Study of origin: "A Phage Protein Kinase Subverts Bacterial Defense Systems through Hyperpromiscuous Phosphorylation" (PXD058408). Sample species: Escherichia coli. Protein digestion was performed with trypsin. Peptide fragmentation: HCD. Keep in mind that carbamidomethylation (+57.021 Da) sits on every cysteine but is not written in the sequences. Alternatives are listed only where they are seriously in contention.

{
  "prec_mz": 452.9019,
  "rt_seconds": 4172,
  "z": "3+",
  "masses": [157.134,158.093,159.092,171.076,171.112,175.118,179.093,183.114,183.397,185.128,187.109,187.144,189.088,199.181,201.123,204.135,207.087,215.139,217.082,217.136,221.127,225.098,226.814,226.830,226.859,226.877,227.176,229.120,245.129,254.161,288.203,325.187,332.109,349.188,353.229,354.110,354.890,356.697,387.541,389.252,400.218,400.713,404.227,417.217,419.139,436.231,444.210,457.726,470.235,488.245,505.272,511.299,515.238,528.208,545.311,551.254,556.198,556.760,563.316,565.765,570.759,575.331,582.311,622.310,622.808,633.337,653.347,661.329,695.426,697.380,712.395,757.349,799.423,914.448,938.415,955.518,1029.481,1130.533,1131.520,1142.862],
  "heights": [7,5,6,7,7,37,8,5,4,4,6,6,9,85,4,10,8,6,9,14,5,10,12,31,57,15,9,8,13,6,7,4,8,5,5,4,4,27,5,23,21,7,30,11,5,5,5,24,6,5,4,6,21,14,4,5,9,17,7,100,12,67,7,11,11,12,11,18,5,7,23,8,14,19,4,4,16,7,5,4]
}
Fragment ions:
m/z 175.118: y1
m/z 288.203: y2
m/z 389.252: y3
m/z 575.331: y4
m/z 712.395: y5
m/z 356.697: y5++
m/z 799.423: y6
m/z 400.218: y6++
m/z 914.448: y7
m/z 457.726: y7++
m/z 1029.481: y8
m/z 515.238: y8++
m/z 1130.533: y9
m/z 565.765: y9++
m/z 622.310: y10++
m/z 227.176: b2
m/z 158.093: y1-NH3
m/z 556.760: y9-H2O++
m/z 199.181: a2
m/z 187.144: int IT-CO
m/z 189.088: int TD-CO
m/z 207.087: int SH-H2O
m/z 215.139: int IT
m/z 217.082: int TD
m/z 225.098: int SH
m/z 332.109: int TDD
m/z 419.139: int TDDS
m/z 159.092: immonium W
m/z 622.808: y10++ 13C
Peptide call: LITDDSHWTLR 99%
Mods: none
Formula: C60H93N17O19
Calculated mass: 1355.6834 Da
Precursor error: +0.4 ppm
Intensity explained: 57%
Protein: Exopolyphosphatase (ppx, P0AFL8)
Taxon: Escherichia coli
Termini: one end was not made by the enzyme